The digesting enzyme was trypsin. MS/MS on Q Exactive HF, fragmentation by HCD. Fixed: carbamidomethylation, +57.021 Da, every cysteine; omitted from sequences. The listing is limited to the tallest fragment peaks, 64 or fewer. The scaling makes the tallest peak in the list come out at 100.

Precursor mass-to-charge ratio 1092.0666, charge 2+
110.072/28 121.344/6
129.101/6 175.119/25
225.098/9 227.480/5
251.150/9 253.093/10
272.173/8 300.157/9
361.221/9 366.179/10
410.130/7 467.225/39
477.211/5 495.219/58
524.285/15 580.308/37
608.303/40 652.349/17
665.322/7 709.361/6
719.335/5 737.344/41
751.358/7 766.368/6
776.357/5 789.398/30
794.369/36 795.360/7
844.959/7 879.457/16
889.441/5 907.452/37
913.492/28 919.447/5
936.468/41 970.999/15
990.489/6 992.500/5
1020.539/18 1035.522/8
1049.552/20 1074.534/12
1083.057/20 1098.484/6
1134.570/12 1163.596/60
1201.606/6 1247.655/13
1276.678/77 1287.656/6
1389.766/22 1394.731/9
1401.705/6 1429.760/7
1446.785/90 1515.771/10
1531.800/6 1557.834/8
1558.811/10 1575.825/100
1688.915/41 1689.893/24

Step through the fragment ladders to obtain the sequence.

Precursor m/z 1092.0666 at 2+ works out to 2182.119 Da neutral mass.

y series read C-terminus first; origin at water plus a proton (19.018):
y1 175.119: +156.101 = R
y3 361.221: +186.102 = a gap that may be S + V (this step gives no order)
y4 524.285: +163.064 = Y
y6 789.398: +265.113 = a gap that may be H + Q (this step gives no order)
y7 936.468: +147.070 = F
y8 1049.552: +113.084 = L/I
y9 1163.596: +114.044 = N
y10 1276.678: +113.082 = L/I
y11 1389.766: +113.088 = L/I
y12 1446.785: +57.019 = G
y13 1575.825: +129.040 = E
y14 1688.915: +113.090 = L/I
Interval from the last y ion to the full peptide (MH+): 494.21 = a gap of unknown composition

b series | from N-terminus | start H+ (1.007):
b? 495.219: +494.212 = a gap of unknown composition
b? 608.303: +113.084 = L/I
b? 737.344: +129.041 = E
b? 794.369: +57.025 = G
b? 907.452: +113.083 = L/I
b? 1020.539: +113.087 = L/I
b? 1134.570: +114.031 = N
b? 1247.655: +113.085 = L/I
b? 1394.731: +147.076 = F
b? 1531.800: +137.069 = H

The complement of y 524.285 lies 128.05 from b 1531.800: Q

Combined: [gap 494.212]LEGLLNLFHQY[gap 186.102]R. These steps give only the mass of each gap. L stands for leucine or isoleucine, which have the same mass.

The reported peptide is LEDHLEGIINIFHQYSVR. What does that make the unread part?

Gap 494.212 -> LEDH (494.213)
Gap 186.102 -> SV (186.100)
The whole peptide comes to 2182.117 Da, against 2182.119 measured.

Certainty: almost certain
Labelled peaks: immonium H at 110.072, y1 at 175.119, internal-DH-CO at 225.098, internal-HL at 251.150, internal-DH at 253.093, internal-LEG at 300.157, y3 at 361.221, internal-DHL at 366.179, a4 at 467.225, b4-H2O at 477.211, b4 at 495.219, y4 at 524.285, a5 at 580.308, b5 at 608.303, b6-H2O at 719.335, b6 at 737.344, a7 at 766.368, b7-H2O at 776.357, y6 at 789.398, b7 at 794.369, y14²⁺ at 844.959, a8 at 879.457, b8-H2O at 889.441, b8 at 907.452, y15²⁺ at 913.492, y7-NH3 at 919.447, y7 at 936.468, y16²⁺ at 970.999, b9 at 1020.539, y17²⁺ at 1035.522, y8 at 1049.552, p-H2O²⁺ at 1083.057, b10 at 1134.570, y9 at 1163.596, b11 at 1247.655, y10 at 1276.678, y11 at 1389.766, b12 at 1394.731, y12-NH3 at 1429.760, y12 at 1446.785, b13 at 1531.800, y13-NH3 at 1558.811, y13 at 1575.825, y14 at 1688.915